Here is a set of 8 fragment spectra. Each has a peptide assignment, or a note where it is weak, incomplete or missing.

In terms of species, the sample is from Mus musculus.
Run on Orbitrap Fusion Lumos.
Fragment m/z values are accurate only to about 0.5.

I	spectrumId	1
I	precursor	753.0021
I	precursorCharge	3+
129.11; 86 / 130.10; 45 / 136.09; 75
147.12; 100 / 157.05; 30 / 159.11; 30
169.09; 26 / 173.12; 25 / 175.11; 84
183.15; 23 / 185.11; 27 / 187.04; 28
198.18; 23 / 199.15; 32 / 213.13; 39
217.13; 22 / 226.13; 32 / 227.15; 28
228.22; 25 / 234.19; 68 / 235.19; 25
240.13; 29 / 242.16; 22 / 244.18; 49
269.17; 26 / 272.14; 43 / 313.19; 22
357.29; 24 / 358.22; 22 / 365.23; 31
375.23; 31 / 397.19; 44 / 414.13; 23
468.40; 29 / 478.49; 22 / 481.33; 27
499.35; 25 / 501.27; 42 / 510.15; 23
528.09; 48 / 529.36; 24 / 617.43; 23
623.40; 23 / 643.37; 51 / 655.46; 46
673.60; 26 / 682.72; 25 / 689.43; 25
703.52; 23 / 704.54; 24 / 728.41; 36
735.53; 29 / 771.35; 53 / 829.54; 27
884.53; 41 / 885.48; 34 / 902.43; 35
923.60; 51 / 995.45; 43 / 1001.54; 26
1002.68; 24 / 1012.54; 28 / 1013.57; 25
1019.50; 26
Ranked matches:
1. SSSS(+79.97)PQHLNVQQLQDMYSK | leaning
2. SSS(+79.97)SPQHLNVQQLQDMYSK | doubtful
3. SS(+79.97)SSPQHLNVQQLQDMYSK | doubtful
The doubt is over which residue is modified.
Assigned peaks (top candidate):
129.11	y1-H2O
136.09	imm(Y)
147.12	y1
157.05	b2-H2O
175.11	b2
199.15	y3++
217.13	y2-NH3
234.19	y2
397.19	y3
623.40	b11++
643.37	y5
771.35	y6
884.53	y7
1012.54	y8
1019.50	b10-H3PO4

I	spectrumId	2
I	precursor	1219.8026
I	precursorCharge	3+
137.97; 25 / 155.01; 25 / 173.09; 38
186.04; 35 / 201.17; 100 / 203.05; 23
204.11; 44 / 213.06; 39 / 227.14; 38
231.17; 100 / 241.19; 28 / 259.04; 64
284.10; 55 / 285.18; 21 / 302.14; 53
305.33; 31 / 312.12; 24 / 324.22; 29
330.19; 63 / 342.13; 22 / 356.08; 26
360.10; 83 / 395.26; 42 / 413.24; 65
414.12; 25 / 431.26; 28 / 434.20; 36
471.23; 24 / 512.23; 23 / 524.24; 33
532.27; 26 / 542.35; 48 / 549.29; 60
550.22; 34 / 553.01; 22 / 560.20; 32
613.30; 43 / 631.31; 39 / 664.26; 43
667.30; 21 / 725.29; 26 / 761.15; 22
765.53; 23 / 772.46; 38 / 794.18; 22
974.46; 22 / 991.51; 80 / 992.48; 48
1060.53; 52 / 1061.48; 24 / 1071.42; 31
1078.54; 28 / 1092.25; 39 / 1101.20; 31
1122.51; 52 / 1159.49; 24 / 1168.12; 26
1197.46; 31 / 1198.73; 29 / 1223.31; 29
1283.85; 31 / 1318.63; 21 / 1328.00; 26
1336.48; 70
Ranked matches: unidentified

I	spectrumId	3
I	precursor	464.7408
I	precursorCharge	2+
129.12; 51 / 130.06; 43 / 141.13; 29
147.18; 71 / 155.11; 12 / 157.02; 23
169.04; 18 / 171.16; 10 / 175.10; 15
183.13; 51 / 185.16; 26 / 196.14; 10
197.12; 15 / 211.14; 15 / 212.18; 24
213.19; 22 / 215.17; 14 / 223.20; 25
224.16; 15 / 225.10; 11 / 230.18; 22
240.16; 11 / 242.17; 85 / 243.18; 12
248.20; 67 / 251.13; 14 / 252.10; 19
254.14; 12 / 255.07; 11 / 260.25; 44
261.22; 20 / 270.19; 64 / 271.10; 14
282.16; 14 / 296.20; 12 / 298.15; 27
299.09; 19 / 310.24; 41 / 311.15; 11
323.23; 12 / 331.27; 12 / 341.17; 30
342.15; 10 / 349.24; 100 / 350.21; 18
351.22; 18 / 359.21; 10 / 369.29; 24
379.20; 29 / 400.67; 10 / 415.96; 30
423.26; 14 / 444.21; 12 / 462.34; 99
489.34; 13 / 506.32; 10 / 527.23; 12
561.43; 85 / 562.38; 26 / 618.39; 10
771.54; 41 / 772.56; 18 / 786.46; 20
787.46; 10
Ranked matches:
1. S(+79.97)SLVITTK | tentative
2. SS(+79.97)LVITTK | tentative
The doubt is over which residue is modified.
Assigned peaks (top candidate):
129.12	y1-H2O
147.18	y1
157.02	b2-H3PO4
230.18	y2-H2O
248.20	y2
255.07	b2
270.19	b3-H3PO4
331.27	y3-H2O
349.24	y3
369.29	b4-H3PO4
415.96	p-H3PO4++
462.34	y4
561.43	y5
562.38	y5 isotope

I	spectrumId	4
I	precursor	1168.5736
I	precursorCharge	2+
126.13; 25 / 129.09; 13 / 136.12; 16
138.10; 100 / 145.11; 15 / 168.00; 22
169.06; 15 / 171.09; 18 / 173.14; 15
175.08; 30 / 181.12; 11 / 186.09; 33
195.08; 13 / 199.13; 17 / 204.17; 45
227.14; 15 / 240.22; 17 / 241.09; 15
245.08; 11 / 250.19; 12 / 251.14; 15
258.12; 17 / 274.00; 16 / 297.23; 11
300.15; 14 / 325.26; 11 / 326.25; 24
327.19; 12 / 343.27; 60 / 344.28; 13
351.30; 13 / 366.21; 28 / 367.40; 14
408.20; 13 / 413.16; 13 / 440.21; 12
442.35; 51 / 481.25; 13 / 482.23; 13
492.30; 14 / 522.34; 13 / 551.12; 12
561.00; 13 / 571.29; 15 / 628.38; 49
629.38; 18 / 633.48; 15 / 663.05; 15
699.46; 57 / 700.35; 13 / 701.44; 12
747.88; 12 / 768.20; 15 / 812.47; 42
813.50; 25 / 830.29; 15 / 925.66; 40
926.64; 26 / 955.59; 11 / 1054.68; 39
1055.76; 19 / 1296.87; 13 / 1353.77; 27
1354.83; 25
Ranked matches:
1. TALPTSGS(+79.97)STGELELLAGEVPAR | doubtful
2. TALPTSGSS(+79.97)TGELELLAGEVPAR | doubtful
3. TALPTSGSST(+79.97)GELELLAGEVPAR | doubtful
4. TALPT(+79.97)SGSSTGELELLAGEVPAR | doubtful
The doubt is over which residue is modified.
Assigned peaks (top candidate):
145.11	a2
173.14	b2
175.08	y1
325.26	y3-H2O
326.25	y3-NH3
343.27	y3
442.35	y4
571.29	y5 or b6
628.38	y6 or b7
699.46	y7
700.35	y7 isotope
812.47	y8
813.50	y8 isotope
925.66	y9
926.64	y9 isotope
1054.68	y10
1055.76	y10 isotope
1296.87	y12
1353.77	y13
1354.83	y13 isotope

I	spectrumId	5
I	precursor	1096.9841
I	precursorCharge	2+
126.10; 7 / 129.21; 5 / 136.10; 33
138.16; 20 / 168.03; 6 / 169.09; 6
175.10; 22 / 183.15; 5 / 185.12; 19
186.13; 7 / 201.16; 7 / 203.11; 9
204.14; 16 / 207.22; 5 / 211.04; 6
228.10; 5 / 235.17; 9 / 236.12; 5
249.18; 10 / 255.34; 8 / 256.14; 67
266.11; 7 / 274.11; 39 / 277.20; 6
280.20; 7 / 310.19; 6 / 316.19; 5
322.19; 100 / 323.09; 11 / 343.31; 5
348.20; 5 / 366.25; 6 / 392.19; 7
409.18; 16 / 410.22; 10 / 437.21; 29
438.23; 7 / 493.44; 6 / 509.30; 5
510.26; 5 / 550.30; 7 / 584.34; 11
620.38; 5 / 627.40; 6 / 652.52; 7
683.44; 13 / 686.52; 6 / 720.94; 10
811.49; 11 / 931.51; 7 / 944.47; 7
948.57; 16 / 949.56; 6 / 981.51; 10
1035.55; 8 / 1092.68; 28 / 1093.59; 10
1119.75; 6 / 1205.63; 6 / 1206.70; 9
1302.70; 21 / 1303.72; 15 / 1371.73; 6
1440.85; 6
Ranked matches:
1. DSAYISSS(+79.97)PLGSHQVFDFR | fairly confident
2. DSAYISS(+79.97)SPLGSHQVFDFR | doubtful
The doubt is over which residue is modified.
Formula: C94H138N25O34P | Mass error: -1.8 ppm
Assigned peaks (top candidate):
136.10	imm(Y)
175.10	a2 or y1
185.12	b2-H2O
203.11	b2
256.14	b3-H2O
274.11	b3
322.19	y2
409.18	a4
437.21	b4 or y3
550.30	b5
584.34	y4
683.44	y5
686.52	y12-H3PO4++
811.49	y6
931.51	y7-NH3
948.57	y7
949.56	y7 isotope
1035.55	y8
1092.68	y9
1093.59	y9 isotope
1205.63	y10
1302.70	y11
1303.72	y11 isotope
1371.73	y12-H3PO4

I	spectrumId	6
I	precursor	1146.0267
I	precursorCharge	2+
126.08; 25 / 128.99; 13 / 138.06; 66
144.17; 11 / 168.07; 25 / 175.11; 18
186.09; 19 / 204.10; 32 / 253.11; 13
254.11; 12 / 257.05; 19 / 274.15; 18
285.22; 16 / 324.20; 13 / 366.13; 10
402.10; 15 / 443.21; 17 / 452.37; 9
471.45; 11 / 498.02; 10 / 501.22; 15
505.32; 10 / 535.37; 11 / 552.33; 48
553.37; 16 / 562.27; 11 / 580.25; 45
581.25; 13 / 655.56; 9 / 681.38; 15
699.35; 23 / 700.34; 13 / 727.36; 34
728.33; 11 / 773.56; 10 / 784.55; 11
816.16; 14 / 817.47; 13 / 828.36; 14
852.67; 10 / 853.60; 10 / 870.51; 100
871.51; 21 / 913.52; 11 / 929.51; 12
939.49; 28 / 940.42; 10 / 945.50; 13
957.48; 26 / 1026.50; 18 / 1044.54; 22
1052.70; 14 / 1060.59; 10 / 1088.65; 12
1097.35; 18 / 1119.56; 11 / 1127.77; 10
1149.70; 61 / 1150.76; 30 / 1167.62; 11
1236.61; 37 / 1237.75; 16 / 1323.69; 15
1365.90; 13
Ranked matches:
1. GAQADHFTESPLS(+79.97)PGSQVQVR | confident
Formula: C94H148N29O36P | Mass error: +0.4 ppm
Assigned peaks:
128.99	b2
175.11	y1
257.05	b3
274.15	y2
443.21	b5
501.22	y4
552.33	a6
562.27	b6-H2O
580.25	b6
581.25	b6 isotope
699.35	a7 or y6-NH3
727.36	b7
728.33	b7 isotope
773.56	y7
828.36	b8
870.51	y8
871.51	y8 isotope
929.51	a9
939.49	y9-H3PO4 or b9-H2O
957.48	b9
1026.50	b10-H2O
1044.54	b10
1052.70	y10-H3PO4
1097.35	p-H3PO4++
1149.70	y11-H3PO4
1150.76	y11-H3PO4 isotope
1236.61	y12-H3PO4 or b12-H2O
1323.69	b13-H3PO4

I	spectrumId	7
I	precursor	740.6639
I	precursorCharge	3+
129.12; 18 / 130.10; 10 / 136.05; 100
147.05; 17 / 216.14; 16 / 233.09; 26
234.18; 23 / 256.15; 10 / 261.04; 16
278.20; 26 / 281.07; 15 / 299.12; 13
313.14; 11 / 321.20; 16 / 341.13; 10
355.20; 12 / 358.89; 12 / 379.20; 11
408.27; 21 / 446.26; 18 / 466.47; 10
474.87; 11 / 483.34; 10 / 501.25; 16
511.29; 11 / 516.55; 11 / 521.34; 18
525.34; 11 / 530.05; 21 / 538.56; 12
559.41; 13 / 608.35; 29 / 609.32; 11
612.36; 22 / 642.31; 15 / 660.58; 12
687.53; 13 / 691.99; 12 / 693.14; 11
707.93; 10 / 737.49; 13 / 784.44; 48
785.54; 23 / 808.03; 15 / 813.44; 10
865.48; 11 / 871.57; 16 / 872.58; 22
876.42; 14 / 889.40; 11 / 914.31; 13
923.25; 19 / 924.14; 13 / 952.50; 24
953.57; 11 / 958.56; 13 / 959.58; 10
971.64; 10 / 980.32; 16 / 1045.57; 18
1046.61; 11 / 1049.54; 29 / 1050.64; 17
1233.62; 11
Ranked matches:
1. YNTEGRVS(+79.97)PSPSQESLSSSK | fairly confident
2. YNTEGRVSPS(+79.97)PSQESLSSSK | doubtful
The doubt is over which residue is modified.
Formula: C88H143N26O39P | Mass error: -2.0 ppm
Assigned peaks (top candidate):
129.12	y1-H2O
136.05	imm(Y)
147.05	y1
216.14	y2-H2O
234.18	y2
278.20	b2
321.20	y3
379.20	b3
408.27	y4
521.34	y5
525.34	y10++
608.35	y6
609.32	y6 isotope
737.49	y7
808.03	y16-H3PO4++
865.48	y8
872.58	y17-H3PO4++
889.40	b8-H3PO4
952.50	y9
953.57	y9 isotope
1049.54	y10
1050.64	y10 isotope
1233.62	y12

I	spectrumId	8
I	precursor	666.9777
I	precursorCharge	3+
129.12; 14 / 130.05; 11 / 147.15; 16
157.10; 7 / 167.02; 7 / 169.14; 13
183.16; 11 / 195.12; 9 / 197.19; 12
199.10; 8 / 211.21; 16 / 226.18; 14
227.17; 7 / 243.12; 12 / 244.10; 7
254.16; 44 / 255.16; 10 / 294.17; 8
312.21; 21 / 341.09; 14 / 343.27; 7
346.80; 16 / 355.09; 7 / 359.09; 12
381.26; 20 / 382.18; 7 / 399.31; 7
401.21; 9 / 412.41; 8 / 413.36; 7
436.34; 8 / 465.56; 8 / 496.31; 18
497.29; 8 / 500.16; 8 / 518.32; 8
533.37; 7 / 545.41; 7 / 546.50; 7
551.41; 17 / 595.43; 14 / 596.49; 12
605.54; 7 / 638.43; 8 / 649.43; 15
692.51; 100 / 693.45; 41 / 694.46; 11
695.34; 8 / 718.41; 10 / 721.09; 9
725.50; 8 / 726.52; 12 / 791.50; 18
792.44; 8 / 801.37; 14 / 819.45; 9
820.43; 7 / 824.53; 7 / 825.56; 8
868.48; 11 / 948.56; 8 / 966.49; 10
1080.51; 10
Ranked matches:
1. RPS(+79.97)LDSTENQVPVDSFK | fairly confident
Formula: C82H132N23O33P | Mass error: +0.9 ppm
Assigned peaks:
129.12	a1 or y1-H2O
147.15	y1
211.21	b3++
226.18	a2
254.16	b2
294.17	y2
346.80	y6++
381.26	y3
382.18	y3 isotope
436.34	b4-H3PO4
496.31	y4
551.41	b5-H3PO4
595.43	y5
605.54	b11-H3PO4++
638.43	b6-H3PO4
649.43	b5
692.51	y6
693.45	y6 isotope
718.41	b6-H2O
791.50	y7
792.44	y7 isotope
819.45	b7-H2O
824.53	y15-H3PO4++
868.48	b8-H3PO4
966.49	b8
1080.51	b9